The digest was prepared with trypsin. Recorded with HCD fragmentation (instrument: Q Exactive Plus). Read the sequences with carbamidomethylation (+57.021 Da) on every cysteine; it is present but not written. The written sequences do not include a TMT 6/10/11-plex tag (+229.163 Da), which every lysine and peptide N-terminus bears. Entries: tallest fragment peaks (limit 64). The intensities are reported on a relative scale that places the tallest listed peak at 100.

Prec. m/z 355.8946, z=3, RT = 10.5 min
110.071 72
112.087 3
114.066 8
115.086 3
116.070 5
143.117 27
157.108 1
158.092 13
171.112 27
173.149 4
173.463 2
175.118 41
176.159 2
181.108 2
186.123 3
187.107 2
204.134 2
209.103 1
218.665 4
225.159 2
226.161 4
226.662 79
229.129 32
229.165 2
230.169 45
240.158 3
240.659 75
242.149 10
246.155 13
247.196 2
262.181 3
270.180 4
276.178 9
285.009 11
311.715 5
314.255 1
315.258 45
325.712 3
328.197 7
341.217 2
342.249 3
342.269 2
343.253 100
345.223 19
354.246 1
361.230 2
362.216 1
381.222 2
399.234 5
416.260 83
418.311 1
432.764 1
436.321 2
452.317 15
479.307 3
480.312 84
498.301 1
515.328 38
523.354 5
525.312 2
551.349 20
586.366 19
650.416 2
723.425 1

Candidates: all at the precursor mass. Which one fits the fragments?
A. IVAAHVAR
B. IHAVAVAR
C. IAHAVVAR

B
The counts of b and y ions that match are 7 for A, 16 for B and 10 for C.

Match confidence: 0.99
Annotated peaks: 110.071 -> immonium H; 112.087 -> immonium R-NH3; 143.117 -> int. AV-CO; 157.108 -> y1-H2O; 158.092 -> y1-NH3; 171.112 -> int. AV; 175.118 -> y1; 181.108 -> int. HA-CO; 209.103 -> int. HA; 229.129 -> y2-NH3; 230.169 -> whole tag; 240.659 -> b2^2; 242.149 -> int. AVA; 246.155 -> y2; 270.180 -> int. VAV; 276.178 -> b3^2; 315.258 -> a1; 325.712 -> b4^2; 328.197 -> y3-NH3; 341.217 -> int. AVAV; 343.253 -> b1; 345.223 -> y3; 361.230 -> b5^2; 362.216 -> y7^2; 399.234 -> y4-NH3; 416.260 -> y4; 452.317 -> a2; 480.312 -> b2; 498.301 -> y5-NH3; 515.328 -> y5; 523.354 -> a3; 551.349 -> b3; 586.366 -> y6; 650.416 -> b4; 723.425 -> y7